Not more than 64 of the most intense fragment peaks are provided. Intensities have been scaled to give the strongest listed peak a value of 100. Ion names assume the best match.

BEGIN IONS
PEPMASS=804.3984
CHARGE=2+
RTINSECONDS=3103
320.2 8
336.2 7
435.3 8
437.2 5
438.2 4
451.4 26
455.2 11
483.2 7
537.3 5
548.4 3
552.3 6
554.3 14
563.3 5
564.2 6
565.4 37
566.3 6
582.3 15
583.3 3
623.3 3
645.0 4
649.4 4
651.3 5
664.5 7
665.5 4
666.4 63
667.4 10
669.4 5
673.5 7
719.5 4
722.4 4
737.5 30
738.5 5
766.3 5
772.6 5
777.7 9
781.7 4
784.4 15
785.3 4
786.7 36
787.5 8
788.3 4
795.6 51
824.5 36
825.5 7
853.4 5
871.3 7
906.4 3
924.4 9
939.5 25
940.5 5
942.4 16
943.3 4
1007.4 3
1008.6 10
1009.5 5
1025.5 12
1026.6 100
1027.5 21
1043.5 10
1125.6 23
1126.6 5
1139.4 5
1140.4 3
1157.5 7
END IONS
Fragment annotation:
  451.4 y1 +K(+304.21)
  565.4 y2 +N
  666.4 y3 +T
  737.5 y4 +A
  824.5 y5 +S
  939.5 y6 +D
  1026.6 y7 +S
  1125.6 y8 +V
  645.0 y9++ +Y
  673.5 y10++ +G
  320.2 b3 +FDG
  483.2 b4 +Y
  582.3 b5 +V
  669.4 b6 +S
  784.4 b7 +D
  871.3 b8 +S
  942.4 b9 +A
  1043.5 b10 +T
  1157.5 b11 +N
  548.4 y2-NH3
  649.4 y3-NH3
  719.5 y4-H2O
  1008.6 y7-H2O
  564.2 b5-H2O
  651.3 b6-H2O
  766.3 b7-H2O
  853.4 b8-H2O
  924.4 b9-H2O
  1025.5 b10-H2O
  1139.4 b11-H2O
  455.2 a4
  554.3 a5
  795.6 precursor-H2O++
  566.3 y2 isotope
  583.3 b5 isotope
  667.4 y3 isotope
  738.5 y4 isotope
  785.3 b7 isotope
  825.5 y5 isotope
  940.5 y6 isotope
  943.3 b9 isotope
  1027.5 y7 isotope
  1126.6 y8 isotope
Shortlist: {"FDGYVSDSATNK(+304.21)": 0.99}
Modifications: a TMTpro tag on K12 | Calculated mass: 1606.7800 Da | Precursor mass error: +1.4 ppm | Intensity explained: 83% | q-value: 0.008 | From protein: Long-chain fatty acid transport protein 1 (Slc27a1, P97849) | Position in protein: 463-474 | Neutral mass: 1606.782 Da | Order not shown by the fragments: F1-D2

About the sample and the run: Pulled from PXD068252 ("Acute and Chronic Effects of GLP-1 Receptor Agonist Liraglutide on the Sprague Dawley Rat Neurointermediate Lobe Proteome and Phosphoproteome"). The material is from Rattus norvegicus. Sample conditions: material: neurointermediate lobe of pituitary; strain: Sprague Dawley; fraction: 12. The sample was digested using trypsin. Instrument used: Orbitrap Fusion Lumos. Fragmentation used: CID. Expect fragment mass errors of up to 0.5 m/z.